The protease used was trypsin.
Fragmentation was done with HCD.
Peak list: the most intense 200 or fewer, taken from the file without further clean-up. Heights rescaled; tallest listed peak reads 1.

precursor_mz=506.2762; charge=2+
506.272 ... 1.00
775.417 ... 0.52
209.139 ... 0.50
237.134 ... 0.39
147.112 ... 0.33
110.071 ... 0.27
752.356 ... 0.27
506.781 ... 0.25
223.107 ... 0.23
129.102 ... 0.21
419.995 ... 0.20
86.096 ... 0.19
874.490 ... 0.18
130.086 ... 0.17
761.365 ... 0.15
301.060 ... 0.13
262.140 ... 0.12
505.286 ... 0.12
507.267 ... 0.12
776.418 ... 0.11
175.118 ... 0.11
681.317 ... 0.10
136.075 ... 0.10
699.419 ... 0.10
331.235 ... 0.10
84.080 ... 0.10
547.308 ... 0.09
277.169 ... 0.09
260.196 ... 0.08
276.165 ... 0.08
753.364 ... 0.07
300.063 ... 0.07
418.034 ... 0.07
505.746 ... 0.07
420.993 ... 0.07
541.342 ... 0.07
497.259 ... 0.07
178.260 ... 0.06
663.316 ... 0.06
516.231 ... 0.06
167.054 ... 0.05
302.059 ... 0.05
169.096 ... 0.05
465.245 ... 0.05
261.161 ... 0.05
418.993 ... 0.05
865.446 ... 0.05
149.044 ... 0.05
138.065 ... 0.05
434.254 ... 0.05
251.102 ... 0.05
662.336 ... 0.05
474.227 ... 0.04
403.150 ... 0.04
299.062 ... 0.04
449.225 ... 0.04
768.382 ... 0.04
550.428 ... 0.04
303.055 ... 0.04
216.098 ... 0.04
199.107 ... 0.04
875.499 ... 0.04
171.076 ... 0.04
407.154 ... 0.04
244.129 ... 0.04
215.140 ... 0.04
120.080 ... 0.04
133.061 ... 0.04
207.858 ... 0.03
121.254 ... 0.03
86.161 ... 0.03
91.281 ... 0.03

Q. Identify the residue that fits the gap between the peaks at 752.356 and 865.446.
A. The separation is 113.090, consistent with leucine or isoleucine (L/I) at residue mass 113.084.

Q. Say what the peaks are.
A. 506.272 (parent++), 775.417 (y7+), 209.139 (a2+), 237.134 (b2+), 147.112 (y1+), 110.071 (imm(H)), 752.356 (b7+), 129.102 (y1-H2O+), 86.096 (imm(L/I)), 874.490 (y8+), 130.086 (y1-NH3+), 776.418 (y7+ 13C), 681.317 (b6+), 331.235 (y3+), 84.080 (imm(K-NH3)), 547.308 (y5+), 260.196 (y2+), 753.364 (b7+ 13C), 663.316 (b6-H2O+), 465.245 (b4+), 865.446 (b8+), 662.336 (y6+), 875.499 (y8+ 13C)

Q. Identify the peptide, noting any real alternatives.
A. HVLDSEAIK, probability 99%

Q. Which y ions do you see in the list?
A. y1, y2, y3, y5, y6, y7 and y8.

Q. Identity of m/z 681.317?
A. The peak at m/z 681.317 is the ion b6+, which here means the first 6 residues (HVLDSE), charge 1+.

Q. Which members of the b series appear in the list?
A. b2, b4, b6, b7 and b8.

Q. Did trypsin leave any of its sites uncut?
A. Count: 0.